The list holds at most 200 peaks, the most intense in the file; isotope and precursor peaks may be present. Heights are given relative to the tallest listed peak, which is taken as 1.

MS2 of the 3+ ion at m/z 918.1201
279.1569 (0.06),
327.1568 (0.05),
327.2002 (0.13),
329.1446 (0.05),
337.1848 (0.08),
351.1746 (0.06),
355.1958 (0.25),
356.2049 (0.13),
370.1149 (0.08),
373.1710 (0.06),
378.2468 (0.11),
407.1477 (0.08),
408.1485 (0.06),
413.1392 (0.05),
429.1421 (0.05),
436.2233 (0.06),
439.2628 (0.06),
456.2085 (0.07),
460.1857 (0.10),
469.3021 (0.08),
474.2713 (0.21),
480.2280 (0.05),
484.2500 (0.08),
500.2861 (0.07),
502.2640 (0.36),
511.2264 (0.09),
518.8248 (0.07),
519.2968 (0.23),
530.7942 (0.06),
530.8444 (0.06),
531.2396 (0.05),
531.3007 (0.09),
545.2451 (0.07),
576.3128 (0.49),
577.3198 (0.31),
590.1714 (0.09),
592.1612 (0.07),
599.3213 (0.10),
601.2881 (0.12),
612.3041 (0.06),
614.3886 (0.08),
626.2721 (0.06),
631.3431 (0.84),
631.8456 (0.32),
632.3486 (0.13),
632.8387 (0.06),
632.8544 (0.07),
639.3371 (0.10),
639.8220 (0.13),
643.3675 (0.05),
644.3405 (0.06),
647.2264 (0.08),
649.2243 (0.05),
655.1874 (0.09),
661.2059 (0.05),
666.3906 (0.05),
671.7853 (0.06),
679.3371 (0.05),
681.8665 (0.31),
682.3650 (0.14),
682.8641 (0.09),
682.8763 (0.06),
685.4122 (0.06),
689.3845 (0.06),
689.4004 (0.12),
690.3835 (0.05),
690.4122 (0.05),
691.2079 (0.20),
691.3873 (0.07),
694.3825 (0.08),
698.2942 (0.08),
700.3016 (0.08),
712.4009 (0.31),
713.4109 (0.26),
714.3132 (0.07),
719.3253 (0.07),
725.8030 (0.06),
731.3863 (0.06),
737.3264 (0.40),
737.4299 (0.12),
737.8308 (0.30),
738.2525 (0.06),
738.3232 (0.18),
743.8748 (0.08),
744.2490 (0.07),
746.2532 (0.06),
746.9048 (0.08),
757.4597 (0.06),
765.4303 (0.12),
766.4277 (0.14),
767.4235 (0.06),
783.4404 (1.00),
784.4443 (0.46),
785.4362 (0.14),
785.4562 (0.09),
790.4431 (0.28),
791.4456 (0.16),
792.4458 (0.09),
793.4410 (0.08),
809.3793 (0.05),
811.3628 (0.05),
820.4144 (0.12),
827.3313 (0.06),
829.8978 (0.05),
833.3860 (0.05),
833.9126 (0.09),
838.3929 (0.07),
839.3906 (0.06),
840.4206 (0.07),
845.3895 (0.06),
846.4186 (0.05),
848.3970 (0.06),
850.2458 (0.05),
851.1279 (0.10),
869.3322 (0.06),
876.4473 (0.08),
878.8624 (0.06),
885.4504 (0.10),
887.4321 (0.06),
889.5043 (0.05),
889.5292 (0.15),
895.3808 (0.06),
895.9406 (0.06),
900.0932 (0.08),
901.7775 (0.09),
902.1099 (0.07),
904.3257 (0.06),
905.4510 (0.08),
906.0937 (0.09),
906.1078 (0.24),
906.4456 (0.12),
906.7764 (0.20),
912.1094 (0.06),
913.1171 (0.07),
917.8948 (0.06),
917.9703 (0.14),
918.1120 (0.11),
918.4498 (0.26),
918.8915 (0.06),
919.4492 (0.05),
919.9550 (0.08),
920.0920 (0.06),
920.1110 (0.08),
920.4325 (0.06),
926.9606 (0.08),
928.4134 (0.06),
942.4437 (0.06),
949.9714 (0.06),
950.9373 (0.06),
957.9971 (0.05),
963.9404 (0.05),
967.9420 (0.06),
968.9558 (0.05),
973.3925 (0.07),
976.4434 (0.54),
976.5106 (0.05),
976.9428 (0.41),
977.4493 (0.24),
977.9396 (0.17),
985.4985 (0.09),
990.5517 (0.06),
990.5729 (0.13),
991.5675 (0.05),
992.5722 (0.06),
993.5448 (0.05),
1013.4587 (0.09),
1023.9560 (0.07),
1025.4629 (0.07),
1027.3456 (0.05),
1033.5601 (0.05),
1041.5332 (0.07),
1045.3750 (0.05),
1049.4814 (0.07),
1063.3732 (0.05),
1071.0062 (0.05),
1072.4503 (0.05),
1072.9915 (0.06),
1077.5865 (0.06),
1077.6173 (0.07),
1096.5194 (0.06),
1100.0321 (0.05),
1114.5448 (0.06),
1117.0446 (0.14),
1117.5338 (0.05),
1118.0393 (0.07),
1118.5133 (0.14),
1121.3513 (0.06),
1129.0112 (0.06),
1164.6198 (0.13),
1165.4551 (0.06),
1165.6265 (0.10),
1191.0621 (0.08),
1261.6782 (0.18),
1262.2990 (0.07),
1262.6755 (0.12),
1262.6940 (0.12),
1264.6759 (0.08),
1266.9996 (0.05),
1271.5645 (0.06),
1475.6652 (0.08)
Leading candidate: TAPSVYPLAPGC[Carbamidomethyl]GDTTSSTVTLGC[Carbamidomethyl]LVK (0.90)
Modifications: carbamidomethylation on C12 and carbamidomethylation on C24
Peptide ends: one end was not made by the enzyme
Stretches of unproven order: T1-A9, P10-T16, C24-K27
Peak assignments:
576.3128  y_5
502.2640  y_4-NH3
577.3198  y_5 M+1
790.4431  y_7
519.2968  y_4
791.4456  y_7 M+1
889.5292  y_8
990.5729  y_9
1164.6198  y_11
601.2881  b_6-H2O
689.4004  y_6
1165.6265  y_11 M+1
792.4458  y_7 M+2
926.9606  y_18(2+)
1077.6173  y_10
912.1094  prec-H2O(3+)
530.7942  y_10-NH3(2+)
992.5722  y_9 M+2
991.5675  y_9 M+1

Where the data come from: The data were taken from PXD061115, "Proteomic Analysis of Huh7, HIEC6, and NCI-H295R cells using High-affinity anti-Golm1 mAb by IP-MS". This one is from Homo sapiens. Recorded for this sample: strain: NCI-H295R; treatment: anti-Golm1 (GP73) antibody pull-down; extract: immunoprecipitation. enzyme=trypsin. MS used: Bruker Daltonics timsTOF series.